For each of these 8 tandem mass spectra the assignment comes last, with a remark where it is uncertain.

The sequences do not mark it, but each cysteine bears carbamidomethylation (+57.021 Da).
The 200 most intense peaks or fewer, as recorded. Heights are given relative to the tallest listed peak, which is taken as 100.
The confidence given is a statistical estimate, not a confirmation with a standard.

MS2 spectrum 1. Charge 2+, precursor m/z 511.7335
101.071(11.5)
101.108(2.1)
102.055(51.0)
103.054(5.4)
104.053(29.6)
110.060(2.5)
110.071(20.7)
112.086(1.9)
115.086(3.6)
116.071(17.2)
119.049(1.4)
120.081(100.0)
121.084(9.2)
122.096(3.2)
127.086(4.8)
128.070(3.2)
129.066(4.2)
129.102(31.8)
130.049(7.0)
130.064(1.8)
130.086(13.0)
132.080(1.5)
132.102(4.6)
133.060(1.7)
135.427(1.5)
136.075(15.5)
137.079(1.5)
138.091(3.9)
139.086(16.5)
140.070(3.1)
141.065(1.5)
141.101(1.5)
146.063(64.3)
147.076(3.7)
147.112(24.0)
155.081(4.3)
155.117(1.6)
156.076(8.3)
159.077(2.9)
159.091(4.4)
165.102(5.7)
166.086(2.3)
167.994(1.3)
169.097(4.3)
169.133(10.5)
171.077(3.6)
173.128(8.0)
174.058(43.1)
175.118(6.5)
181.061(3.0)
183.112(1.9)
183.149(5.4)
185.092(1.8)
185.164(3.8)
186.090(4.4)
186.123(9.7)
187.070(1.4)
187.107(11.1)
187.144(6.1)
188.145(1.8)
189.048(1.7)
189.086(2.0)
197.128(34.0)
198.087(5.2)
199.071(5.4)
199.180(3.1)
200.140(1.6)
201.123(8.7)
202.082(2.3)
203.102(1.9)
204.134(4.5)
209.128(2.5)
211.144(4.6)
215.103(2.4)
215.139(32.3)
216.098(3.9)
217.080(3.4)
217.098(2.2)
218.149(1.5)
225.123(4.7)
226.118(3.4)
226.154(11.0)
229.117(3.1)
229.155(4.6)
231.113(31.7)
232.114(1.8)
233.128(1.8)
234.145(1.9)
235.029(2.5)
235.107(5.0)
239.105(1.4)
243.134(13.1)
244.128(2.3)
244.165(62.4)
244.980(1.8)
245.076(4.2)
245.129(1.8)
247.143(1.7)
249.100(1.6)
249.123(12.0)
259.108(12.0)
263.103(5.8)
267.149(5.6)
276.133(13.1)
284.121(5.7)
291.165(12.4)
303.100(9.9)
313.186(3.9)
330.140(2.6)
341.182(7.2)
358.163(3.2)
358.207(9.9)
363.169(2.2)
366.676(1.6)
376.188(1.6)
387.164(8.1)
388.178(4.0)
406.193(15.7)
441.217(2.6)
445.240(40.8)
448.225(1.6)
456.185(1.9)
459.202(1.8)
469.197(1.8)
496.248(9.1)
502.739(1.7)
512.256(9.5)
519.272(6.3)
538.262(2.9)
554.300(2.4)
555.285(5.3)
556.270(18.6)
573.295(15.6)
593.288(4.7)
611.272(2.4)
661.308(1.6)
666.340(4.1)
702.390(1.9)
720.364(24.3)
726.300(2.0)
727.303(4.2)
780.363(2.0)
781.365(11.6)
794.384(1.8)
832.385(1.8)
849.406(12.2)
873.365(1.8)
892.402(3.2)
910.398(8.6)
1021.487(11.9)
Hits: not identified

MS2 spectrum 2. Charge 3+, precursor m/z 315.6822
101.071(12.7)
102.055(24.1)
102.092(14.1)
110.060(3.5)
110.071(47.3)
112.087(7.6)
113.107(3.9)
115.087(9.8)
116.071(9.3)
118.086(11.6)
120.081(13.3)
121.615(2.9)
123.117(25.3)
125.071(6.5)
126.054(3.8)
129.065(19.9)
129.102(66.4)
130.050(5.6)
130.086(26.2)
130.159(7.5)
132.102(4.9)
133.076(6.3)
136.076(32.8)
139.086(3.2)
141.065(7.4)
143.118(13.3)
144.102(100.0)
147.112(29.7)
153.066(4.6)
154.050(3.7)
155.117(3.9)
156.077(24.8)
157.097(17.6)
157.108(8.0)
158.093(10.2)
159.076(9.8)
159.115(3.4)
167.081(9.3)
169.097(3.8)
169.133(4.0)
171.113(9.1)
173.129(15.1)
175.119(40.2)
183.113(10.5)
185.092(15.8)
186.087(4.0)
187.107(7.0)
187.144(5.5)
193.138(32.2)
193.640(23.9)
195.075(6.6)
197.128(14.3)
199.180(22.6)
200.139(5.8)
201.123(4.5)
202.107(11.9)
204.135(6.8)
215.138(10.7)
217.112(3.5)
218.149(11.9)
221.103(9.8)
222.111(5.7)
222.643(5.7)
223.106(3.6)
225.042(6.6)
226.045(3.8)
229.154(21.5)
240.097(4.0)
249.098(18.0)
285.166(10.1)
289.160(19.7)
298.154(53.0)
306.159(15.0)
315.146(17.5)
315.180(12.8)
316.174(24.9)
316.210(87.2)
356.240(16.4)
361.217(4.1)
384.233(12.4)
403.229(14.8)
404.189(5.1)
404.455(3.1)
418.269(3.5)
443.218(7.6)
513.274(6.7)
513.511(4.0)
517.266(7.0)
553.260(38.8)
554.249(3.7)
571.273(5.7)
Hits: unknown

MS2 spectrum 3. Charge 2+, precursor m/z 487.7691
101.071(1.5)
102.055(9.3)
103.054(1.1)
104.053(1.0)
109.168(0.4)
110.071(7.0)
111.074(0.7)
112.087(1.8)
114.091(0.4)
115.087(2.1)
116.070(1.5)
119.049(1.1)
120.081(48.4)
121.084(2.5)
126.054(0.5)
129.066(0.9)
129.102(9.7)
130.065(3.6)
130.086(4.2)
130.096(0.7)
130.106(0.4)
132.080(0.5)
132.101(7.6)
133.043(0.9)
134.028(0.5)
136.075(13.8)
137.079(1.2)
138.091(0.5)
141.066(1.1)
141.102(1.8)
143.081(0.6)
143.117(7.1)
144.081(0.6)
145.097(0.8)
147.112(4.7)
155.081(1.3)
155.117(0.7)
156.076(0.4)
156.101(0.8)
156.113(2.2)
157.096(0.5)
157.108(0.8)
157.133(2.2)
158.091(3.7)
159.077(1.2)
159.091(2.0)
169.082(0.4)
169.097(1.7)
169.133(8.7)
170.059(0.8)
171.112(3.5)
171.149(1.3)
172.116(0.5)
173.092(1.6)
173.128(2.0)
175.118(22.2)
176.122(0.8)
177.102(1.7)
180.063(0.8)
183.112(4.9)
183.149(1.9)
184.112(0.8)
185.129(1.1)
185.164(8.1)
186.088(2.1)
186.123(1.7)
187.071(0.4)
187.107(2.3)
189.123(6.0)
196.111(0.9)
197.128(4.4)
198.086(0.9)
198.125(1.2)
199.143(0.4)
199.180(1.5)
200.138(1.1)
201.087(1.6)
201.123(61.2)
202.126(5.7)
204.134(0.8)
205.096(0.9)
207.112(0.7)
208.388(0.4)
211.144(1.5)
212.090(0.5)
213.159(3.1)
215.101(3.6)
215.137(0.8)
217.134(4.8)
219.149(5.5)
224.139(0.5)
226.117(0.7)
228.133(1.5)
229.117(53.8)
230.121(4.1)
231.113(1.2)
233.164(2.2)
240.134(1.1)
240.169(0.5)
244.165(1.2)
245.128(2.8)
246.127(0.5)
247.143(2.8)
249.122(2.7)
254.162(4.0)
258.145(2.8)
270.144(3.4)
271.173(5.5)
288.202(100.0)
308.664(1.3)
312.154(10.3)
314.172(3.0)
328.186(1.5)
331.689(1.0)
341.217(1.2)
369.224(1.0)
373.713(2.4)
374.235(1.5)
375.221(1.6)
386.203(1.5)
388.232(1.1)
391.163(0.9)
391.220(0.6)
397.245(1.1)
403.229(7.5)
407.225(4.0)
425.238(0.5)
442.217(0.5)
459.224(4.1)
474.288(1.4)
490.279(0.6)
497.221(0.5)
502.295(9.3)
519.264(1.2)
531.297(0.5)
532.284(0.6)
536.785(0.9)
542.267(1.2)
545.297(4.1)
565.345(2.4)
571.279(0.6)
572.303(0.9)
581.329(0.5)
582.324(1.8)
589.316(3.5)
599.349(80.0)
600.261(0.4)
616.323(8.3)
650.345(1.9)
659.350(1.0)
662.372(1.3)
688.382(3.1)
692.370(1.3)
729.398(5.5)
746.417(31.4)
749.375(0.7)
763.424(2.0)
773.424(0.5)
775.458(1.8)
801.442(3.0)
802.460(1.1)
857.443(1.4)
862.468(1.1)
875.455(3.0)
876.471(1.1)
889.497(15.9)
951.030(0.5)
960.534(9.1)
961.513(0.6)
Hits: unidentified

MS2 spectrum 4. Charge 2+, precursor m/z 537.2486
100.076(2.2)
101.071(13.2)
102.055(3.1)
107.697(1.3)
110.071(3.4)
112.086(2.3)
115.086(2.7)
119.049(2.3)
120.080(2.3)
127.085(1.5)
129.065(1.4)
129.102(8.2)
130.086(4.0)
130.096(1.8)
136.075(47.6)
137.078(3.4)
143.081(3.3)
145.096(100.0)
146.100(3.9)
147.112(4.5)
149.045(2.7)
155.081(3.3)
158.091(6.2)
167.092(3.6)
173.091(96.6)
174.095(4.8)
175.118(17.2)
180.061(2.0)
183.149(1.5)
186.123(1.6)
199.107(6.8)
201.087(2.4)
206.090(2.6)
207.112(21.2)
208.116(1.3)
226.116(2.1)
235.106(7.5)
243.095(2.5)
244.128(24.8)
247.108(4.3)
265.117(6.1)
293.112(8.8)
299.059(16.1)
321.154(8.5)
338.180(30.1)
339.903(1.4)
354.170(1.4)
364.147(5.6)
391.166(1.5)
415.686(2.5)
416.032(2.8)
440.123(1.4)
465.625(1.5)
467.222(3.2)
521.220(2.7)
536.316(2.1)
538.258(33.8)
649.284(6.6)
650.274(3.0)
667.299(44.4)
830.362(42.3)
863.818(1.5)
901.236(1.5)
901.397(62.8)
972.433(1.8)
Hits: none found

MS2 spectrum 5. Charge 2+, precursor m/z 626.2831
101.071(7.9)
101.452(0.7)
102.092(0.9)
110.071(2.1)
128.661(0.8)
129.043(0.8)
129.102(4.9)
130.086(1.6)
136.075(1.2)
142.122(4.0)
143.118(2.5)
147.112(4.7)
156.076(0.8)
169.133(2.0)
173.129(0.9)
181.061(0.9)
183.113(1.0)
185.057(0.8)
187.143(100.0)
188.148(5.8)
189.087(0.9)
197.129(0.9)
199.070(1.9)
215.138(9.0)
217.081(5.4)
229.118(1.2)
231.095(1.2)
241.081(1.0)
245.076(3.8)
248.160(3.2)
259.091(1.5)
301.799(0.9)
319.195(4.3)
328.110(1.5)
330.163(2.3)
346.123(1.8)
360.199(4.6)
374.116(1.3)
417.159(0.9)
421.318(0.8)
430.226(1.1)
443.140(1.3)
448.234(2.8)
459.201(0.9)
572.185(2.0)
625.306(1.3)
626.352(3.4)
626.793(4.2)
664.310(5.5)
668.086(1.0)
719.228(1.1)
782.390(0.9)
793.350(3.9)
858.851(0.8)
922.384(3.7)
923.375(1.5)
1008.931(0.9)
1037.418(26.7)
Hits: no confident match

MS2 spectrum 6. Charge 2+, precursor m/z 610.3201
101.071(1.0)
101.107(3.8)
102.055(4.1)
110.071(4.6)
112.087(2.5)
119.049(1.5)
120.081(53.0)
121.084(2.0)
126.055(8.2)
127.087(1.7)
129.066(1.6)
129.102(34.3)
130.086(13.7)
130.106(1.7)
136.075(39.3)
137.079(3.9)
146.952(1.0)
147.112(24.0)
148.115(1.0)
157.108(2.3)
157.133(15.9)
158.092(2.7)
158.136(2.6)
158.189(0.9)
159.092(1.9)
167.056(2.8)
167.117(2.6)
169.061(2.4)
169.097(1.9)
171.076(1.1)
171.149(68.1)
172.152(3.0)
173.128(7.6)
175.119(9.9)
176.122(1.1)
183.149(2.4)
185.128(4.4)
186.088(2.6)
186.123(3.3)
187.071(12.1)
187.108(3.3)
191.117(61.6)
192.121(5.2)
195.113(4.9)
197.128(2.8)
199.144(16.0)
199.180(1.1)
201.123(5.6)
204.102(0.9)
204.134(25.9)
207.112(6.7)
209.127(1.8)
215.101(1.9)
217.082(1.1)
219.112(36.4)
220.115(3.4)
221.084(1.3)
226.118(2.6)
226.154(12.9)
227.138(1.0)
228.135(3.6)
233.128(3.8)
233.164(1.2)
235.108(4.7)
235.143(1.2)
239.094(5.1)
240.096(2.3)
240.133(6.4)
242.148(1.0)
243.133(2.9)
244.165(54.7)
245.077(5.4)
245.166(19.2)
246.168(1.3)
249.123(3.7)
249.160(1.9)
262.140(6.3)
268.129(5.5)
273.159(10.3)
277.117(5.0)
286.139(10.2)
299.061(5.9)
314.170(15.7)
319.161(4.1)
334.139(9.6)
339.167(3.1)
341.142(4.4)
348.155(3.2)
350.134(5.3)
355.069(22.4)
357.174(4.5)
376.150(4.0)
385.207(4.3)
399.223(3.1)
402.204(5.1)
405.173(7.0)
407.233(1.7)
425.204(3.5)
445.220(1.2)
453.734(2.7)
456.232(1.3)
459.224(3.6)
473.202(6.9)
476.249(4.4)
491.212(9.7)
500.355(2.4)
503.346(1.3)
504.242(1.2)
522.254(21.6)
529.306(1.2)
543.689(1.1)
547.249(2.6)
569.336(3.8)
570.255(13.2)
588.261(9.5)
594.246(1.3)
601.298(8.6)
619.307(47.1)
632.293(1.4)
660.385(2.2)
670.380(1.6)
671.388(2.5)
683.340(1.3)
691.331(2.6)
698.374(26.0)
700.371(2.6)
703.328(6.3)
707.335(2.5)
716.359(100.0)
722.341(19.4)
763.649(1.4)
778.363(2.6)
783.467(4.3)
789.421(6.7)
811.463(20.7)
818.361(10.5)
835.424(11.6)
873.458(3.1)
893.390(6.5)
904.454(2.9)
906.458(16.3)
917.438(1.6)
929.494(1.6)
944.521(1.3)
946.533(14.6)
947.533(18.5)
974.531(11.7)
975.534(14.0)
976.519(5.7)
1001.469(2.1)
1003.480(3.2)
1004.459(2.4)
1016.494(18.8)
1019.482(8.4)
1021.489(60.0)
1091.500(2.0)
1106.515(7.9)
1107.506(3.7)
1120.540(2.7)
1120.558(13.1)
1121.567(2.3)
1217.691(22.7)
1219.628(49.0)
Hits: no peptide assigned

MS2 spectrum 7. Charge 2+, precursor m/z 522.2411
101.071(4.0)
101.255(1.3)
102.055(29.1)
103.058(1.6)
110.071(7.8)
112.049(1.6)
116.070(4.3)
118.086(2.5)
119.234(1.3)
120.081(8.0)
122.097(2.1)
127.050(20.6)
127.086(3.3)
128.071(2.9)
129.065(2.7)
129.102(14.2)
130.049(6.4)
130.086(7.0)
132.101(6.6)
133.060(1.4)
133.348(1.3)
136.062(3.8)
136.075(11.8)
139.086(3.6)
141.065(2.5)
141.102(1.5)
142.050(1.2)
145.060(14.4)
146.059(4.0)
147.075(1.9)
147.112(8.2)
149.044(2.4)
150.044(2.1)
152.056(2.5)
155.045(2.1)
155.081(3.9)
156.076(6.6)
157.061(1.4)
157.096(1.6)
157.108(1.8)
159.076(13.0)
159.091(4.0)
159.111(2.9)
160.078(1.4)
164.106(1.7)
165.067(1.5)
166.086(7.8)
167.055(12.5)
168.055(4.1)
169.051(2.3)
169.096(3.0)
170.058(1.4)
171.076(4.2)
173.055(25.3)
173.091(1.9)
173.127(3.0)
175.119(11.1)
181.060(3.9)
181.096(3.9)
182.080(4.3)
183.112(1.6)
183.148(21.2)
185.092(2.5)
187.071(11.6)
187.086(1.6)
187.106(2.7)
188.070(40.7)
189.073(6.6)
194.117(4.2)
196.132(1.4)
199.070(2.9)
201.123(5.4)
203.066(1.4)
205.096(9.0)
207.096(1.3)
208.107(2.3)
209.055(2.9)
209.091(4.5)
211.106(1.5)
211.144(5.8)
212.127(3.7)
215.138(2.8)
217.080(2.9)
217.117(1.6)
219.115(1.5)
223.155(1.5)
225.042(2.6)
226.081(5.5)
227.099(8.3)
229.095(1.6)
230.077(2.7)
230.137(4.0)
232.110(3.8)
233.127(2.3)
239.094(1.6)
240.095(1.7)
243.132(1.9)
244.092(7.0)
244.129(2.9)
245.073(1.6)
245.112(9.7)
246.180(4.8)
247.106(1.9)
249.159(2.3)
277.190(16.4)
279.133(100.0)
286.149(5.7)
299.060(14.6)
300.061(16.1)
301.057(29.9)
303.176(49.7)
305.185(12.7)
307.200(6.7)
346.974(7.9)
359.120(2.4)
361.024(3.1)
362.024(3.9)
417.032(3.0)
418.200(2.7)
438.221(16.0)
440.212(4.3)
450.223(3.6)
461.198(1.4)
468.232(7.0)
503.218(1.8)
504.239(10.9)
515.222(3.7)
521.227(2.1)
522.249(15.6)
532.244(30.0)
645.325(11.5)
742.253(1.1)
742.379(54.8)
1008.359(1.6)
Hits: no reliable match

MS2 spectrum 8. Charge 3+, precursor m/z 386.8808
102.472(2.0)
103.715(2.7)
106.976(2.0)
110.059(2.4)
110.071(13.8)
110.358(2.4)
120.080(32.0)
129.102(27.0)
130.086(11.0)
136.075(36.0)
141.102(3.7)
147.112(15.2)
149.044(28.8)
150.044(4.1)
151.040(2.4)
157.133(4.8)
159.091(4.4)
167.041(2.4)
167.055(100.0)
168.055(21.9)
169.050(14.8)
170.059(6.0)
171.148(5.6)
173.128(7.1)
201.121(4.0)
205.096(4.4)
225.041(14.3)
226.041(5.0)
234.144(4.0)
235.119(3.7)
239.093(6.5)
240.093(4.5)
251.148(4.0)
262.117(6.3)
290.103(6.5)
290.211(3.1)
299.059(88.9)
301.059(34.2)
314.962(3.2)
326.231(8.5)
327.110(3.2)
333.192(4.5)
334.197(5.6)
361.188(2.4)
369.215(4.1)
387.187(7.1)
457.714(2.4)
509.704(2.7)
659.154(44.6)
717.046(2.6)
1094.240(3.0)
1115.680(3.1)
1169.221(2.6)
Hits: unknown

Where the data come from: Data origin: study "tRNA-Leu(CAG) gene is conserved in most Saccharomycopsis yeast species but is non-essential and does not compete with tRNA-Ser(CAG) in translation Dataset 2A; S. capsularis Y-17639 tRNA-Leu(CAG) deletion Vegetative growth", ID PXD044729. The sample under study is from Saccharomycopsis capsularis. Digestion was done with trypsin. Spectra from Q Exactive. These are deconvoluted peaks, so an ion of higher charge, the precursor included, can appear at its 1+ m/z.